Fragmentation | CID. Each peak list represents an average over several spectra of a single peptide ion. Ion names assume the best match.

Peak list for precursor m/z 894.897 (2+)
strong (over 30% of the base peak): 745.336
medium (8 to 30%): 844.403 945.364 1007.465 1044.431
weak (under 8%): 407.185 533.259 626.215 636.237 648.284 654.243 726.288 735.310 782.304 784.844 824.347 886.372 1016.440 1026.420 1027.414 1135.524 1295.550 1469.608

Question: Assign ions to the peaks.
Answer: 533.26 y4, 648.28 y5 +D, 745.34 y6 +P, 844.40 y7 +V, 1007.47 y8 +Y, 1135.52 y9 +Q, 1295.55 y10 +C[Carbamidomethyl], 1469.61 y12 +SS, 735.31 y12(2+), 784.84 y13(2+) +V, 407.19 b4, 654.24 b6 +SC[Carbamidomethyl], 782.30 b7 +Q, 945.36 b8 +Y, 1044.43 b9 +V, 636.24 b6-H2O, 1026.42 b9-H2O, 1027.41 b9-NH3, 1016.44 a9, 886.37 prec-NH3(2+)

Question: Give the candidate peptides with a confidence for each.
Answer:
1. GYVSSC[Carbamidomethyl]QYVPDQETR (confidence 0.99)

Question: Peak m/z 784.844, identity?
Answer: m/z 784.844 is assigned as y13(2+), that is, the last 13 residues (VSSCQYVPDQETR), charge 2+.

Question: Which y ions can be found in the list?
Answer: y4, y5, y6, y7, y8, y9, y10, y12 and y13.

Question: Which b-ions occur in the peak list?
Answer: b4, b6, b7, b8 and b9.